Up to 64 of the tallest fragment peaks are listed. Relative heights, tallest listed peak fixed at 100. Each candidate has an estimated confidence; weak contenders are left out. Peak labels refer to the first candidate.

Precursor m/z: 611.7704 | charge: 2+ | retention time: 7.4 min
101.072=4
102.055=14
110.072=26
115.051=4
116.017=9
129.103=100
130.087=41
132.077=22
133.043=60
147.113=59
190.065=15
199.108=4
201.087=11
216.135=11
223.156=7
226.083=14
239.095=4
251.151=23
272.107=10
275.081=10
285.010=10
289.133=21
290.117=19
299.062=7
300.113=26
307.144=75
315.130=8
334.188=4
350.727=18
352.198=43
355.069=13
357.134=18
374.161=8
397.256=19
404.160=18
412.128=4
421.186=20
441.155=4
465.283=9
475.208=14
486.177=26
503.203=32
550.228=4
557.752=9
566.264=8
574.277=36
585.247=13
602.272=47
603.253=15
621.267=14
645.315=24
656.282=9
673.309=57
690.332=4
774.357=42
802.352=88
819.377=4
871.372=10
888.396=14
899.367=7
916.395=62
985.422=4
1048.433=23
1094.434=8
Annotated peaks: 147.113 y1 +K, 307.144 y2 +C(+57.02), 421.186 y3 +N, 550.228 y4 +E, 621.267 y5 +A, 374.161 b2 +(+57.02)-C(+57.02)R, 503.203 b3 +E, 602.272 b4 +V, 673.309 b5 +A, 802.352 b6 +E, 916.395 b7 +N, 129.103 y1-18, 130.087 y1-17, 289.133 y2-18, 290.117 y2-17, 404.160 y3-17, 357.134 b2-17, 486.177 b3-17, 585.247 b4-17, 656.282 b5-17, 899.367 b7-17, 190.065 a1, 475.208 a3, 574.277 a4, 645.315 a5, 774.357 a6, 888.396 a7, 603.253 prec-17^2+, 201.087 int AE, 275.081 int NC(+57.02), 315.130 int AEN, 102.055 imm. E, 133.043 imm. C(cam)
ID: (+57.02)-C(+57.02)REVAENC(+57.02)K [favoured, 75%]
Precursor neutral mass: 1221.526 Da

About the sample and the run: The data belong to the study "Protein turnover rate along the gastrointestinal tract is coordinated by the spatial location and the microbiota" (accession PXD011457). In terms of species, the sample is from Mus musculus. Experimental condition: fraction: SAX fraction pH 11. For digestion, trypsin was used. Spectra were acquired by HCD fragmentation.